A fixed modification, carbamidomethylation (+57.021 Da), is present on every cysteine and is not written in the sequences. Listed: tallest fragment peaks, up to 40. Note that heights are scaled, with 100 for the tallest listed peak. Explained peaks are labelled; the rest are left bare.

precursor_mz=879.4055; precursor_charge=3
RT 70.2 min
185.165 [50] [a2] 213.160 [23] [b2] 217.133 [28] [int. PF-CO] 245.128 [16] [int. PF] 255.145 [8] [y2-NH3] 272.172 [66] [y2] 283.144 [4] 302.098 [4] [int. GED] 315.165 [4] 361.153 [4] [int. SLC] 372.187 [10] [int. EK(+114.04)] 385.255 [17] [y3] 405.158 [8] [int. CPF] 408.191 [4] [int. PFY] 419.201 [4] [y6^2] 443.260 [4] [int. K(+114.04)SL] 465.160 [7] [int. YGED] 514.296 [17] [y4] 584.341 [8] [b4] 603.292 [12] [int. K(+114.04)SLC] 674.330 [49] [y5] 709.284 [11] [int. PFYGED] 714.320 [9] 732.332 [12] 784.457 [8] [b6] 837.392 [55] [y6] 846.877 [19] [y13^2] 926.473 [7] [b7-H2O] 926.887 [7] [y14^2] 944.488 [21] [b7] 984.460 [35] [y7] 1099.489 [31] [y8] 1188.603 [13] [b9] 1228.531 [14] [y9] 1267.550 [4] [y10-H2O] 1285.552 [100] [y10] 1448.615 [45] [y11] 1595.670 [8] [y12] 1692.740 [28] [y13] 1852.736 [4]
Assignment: IVEK(+114.04)SLCPFYGEDFYCEIPR
Probability correct: 90%
Elemental formula: C119H174N28O36S2
Calculated mass: 2635.2087 Da
Error: -5.3 ppm
Bond coverage: 15 of 19
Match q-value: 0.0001
Species: Mus musculus
Neutral mass: 2635.195 Da

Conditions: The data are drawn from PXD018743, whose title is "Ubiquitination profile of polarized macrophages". The sample originates from Mus musculus. Protease for the digest: trypsin. Recorded with HCD fragmentation (instrument: Q Exactive).